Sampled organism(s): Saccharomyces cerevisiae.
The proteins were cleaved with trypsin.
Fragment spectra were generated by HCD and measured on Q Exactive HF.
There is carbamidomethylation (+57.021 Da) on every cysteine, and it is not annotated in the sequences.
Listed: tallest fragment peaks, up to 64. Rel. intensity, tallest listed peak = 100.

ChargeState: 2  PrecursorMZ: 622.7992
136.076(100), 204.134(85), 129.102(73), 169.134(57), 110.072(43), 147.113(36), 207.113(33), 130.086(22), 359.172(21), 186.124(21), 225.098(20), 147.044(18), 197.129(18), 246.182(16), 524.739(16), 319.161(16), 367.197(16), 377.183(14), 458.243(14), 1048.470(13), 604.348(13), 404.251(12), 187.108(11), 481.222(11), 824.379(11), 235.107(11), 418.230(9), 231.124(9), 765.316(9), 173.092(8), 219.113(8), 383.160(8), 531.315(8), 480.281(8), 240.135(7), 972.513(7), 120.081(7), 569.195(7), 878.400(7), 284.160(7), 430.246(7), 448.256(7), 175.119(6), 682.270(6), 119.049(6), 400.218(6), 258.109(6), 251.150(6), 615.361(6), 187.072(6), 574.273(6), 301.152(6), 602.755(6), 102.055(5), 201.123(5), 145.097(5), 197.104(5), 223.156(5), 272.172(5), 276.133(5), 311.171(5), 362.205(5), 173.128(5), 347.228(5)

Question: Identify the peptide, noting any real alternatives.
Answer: PVSHNDDLYGK
Certainty: very high

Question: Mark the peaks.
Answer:
imm Y	136.076
y2	204.134
y1-H2O	129.102
a2	169.134
imm H	110.072
y1	147.113
y1-NH3	130.086
y2-H2O	186.124
int SH	225.098
b2	197.129
y9^2	524.739
y3	367.197
y9	1048.470
y2-NH3	187.108
y8^2	481.222
y7	824.379
b7	765.316
b7^2	383.160
y4	480.281
b8	878.400
b3	284.160
y10^2	574.273
int SH-CO	197.104